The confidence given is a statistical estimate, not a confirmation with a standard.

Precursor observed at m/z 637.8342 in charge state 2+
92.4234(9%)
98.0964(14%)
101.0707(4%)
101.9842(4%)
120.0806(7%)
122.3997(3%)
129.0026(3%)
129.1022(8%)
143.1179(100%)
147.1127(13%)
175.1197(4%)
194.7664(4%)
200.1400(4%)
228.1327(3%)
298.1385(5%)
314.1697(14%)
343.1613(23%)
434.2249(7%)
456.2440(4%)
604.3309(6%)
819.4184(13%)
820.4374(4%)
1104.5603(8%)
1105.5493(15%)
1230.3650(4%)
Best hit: (+57.02)-IGDLSQAVSEAK (likely, 80%); alternatively IDNLSQAVSEAK (long shot, 5%)
Neutral mass: 1273.654 Da
Ion assignments, taking the likeliest candidate:
ion	m/z
y1+	147.1127
y4+	434.2249
y6+	604.3309
y8+	819.4184
y11+	1104.5603
b2+	228.1327
b3+	343.1613
b4+	456.2440
y1-H2O+	129.1022
a1+	143.1179
a2+	200.1400
imm Q	101.0707

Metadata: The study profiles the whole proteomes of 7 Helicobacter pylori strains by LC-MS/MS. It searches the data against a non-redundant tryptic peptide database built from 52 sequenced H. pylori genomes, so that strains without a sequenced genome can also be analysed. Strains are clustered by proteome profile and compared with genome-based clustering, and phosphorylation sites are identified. Experimental condition: organism: Helicobacter pylori. Digestion: trypsin.